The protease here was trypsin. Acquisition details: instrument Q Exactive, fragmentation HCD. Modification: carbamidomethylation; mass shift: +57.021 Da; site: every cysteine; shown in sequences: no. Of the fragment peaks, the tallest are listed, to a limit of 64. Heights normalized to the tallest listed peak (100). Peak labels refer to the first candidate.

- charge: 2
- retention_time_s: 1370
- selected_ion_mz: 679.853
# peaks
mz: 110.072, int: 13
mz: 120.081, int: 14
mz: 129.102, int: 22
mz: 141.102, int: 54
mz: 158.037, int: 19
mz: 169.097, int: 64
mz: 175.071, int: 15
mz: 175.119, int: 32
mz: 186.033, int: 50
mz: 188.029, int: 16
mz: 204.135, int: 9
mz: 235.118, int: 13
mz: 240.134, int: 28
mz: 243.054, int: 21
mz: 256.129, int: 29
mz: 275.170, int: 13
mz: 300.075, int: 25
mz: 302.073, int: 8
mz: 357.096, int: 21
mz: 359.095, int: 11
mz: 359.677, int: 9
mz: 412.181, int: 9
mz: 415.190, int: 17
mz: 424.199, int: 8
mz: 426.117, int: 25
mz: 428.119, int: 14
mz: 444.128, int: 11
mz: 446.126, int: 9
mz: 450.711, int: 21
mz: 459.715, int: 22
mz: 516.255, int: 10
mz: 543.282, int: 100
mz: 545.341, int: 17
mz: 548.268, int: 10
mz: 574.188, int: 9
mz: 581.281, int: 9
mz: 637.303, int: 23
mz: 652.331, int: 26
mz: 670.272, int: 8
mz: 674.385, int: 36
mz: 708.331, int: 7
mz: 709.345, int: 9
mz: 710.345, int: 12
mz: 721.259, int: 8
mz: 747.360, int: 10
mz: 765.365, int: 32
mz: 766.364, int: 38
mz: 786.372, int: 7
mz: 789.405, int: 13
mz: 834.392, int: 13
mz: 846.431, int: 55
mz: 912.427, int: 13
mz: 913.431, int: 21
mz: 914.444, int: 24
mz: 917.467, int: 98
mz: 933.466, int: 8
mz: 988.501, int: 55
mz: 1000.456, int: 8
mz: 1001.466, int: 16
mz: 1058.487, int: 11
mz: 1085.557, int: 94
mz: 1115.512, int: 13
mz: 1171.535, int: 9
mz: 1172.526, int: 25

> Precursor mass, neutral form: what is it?
1357.691 Da = 2 × (m/z − 1.00728).

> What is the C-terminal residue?
Arginine, written R.

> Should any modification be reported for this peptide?
No.

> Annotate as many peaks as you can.
175.071 (b2) | 175.119 (y1) | 240.134 (PAA internal) | 256.129 (b3-H2O) | 412.181 (PAAGD internal) | 543.282 (y11 2+) | 545.341 (y5) | 674.385 (y6) | 789.405 (y7) | 846.431 (y8) | 917.467 (y9) | 988.501 (y10) | 1085.557 (y11)

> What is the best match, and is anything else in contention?
SSVPAAGDEATVVR (prob. 99%)

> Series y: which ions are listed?
y1, y5, y6, y7, y8, y9, y10 and y11.

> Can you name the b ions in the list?
b2.